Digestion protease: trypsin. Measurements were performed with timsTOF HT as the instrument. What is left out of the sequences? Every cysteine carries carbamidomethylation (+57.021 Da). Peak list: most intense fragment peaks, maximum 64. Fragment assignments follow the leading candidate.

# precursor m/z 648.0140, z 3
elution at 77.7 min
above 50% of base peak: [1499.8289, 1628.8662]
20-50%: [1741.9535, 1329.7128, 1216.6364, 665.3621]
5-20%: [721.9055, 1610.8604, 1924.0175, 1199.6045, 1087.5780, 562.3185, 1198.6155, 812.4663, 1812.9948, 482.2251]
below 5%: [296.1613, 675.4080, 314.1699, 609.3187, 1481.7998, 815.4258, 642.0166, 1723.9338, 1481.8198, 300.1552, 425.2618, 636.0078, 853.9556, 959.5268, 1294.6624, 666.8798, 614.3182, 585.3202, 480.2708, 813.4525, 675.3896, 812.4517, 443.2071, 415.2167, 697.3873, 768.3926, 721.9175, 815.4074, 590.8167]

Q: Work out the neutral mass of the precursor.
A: Evaluating 3 × (m/z − 1.00728) gives 1941.020 Da.

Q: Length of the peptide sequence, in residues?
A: 16 residues.

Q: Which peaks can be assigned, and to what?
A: 425.2618 y3 +HIR, 562.3185 y4 +H, 675.4080 y5 +I, 812.4663 y6 +H, 959.5268 y7 +F, 480.2708 y7^2, 1216.6364 y9 +QE, 1329.7128 y10 +L, 665.3621 y10^2, 721.9055 y11^2 +L, 1499.8289 y12 +G, 1628.8662 y13 +E, 1741.9535 y14 +L, 1812.9948 y15 +A, 314.1699 b3 +EAL, 443.2071 b4 +E, 1198.6155 y9-H2O, 1199.6045 y9-NH3, 1481.8198 y12-H2O, 1610.8604 y13-H2O, 1723.9338 y14-H2O, 296.1613 b3-H2O, 482.2251 b5-H2O, 415.2167 a4, 642.0166 p-H2O^3, 300.1552 internal LEG

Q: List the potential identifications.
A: EALEGLLQEFHIHHIR
Confidence: 99%

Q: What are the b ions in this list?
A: b3 and b4.

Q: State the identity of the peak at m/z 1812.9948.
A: The signal at m/z 1812.9948 corresponds to y15, namely the last 15 residues (ALEGLLQEFHIHHIR), charge 1+.